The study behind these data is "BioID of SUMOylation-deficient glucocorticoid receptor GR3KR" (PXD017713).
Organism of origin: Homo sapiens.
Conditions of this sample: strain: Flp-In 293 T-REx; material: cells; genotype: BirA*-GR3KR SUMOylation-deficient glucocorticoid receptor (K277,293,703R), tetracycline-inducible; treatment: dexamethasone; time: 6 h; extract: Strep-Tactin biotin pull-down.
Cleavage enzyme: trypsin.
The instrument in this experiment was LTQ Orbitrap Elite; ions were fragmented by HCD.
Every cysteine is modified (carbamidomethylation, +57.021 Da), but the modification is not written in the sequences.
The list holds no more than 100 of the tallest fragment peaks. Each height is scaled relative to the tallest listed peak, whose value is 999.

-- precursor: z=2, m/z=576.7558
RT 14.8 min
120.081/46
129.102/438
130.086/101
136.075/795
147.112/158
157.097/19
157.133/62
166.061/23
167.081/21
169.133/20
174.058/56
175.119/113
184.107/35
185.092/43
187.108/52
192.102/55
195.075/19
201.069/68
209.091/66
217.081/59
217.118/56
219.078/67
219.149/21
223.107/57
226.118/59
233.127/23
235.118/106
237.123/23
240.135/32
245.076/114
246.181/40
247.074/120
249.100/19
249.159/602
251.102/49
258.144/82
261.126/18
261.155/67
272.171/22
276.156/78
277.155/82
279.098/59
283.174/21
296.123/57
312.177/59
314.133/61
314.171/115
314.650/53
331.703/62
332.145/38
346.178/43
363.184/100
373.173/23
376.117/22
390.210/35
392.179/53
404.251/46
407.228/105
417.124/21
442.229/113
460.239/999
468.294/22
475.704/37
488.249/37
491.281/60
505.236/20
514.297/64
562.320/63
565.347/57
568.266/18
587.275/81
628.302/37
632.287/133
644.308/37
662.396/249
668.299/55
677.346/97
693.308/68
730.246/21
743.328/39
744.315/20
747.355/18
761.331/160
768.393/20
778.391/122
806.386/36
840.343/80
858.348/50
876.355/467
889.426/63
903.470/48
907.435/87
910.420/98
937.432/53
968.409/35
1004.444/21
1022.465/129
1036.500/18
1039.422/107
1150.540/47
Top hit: LYDEGDPSEK
Assignment confidence: firm
Mods: none
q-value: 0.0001
Protein: Nucleus accumbens-associated protein 1 (NACC1, Q96RE7)
Protein's organism: Homo sapiens
Precursor neutral mass: 1151.497 Da
Order not fixed by the main ion series: G5-D6
What each peak is: 460.239 = y4, 136.075 = Y immonium, 249.159 = a2, 876.355 = y8, 129.102 = y1-H2O, 761.331 = y7, 147.112 = y1, 632.287 = y6, 245.076 = int(DE), 442.229 = y4-H2O, 1039.422 = y9, 130.086 = y1-NH3, 363.184 = y3, 258.144 = y2-H2O, 277.155 = b2, 276.156 = y2, 314.133 = int(PSE), 217.081 = int(SE), 279.098 = int(YD), 296.123 = int(PSE-H2O), 392.179 = b3, 858.348 = y8-H2O, 251.102 = int(YD-CO), 185.092 = int(PS), 743.328 = y7-H2O, 417.124 = int(DEGD), 167.081 = int(PS-H2O), 744.315 = y7-NH3, 157.097 = int(PS-CO)